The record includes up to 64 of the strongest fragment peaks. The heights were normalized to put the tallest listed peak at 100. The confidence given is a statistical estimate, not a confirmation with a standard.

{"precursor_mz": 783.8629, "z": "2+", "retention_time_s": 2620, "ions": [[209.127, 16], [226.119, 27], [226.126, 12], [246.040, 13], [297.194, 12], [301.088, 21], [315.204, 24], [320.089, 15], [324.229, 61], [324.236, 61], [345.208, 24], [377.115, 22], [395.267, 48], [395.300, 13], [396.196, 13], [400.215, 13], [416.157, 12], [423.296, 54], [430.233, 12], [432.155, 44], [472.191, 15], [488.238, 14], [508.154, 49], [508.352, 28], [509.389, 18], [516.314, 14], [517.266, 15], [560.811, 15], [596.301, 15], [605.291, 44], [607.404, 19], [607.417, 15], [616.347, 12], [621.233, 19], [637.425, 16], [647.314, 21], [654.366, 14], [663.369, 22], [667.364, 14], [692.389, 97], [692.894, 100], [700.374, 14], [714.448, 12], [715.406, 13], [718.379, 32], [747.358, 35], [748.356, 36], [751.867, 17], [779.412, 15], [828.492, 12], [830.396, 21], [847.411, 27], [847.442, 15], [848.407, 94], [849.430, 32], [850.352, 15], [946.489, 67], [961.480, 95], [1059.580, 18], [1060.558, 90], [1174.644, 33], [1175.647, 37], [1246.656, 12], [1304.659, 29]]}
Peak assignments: y3 +TPK at 345.208 | y5 +ME at 605.291 | y6 +L at 718.379 | y7 +E at 847.411 | y8 +V at 946.489 | y9 +L at 1059.580 | y12 +GGM at 1304.659 | b3 +DM[+15.9949]G at 320.089 | b4 +G at 377.115 | b5 +M at 508.154 | b6 +L at 621.233 | y6-18 at 700.374 | y7-17 at 830.396 | precursor-64^2+ at 751.867
Proposed sequence: DM[+15.9949]GGMLVELMETPK
Confidence in the match: 99%
Chemical formula: C65H111N15O23S3 | Matched intensity: 21% | Backbone bonds with an ion: 9 of 13 | From protein: Methylmalonyl CoA epimerase (CCNA_02011, A0A0H3C7Z1) | Protein positions: 122-135 | Species: Caulobacter vibrioides | Order not shown by the fragments: D1-M2, M10-E11, T12-K14
Looks chimeric with: AIPILVLTTESDPAK, 2+, precursor 784.45. Ions: y3 at 315.204 | b4 at 395.267 | b5 at 508.352 | b6 at 607.417 | y9 at 961.480

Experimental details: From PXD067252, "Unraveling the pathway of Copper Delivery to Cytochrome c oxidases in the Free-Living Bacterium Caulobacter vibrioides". Sample species: Caulobacter vibrioides NA1000. Experimental condition: strain: NA1000; material: whole cells. Enzyme: trypsin. Acquisition was done on timsTOF Pro.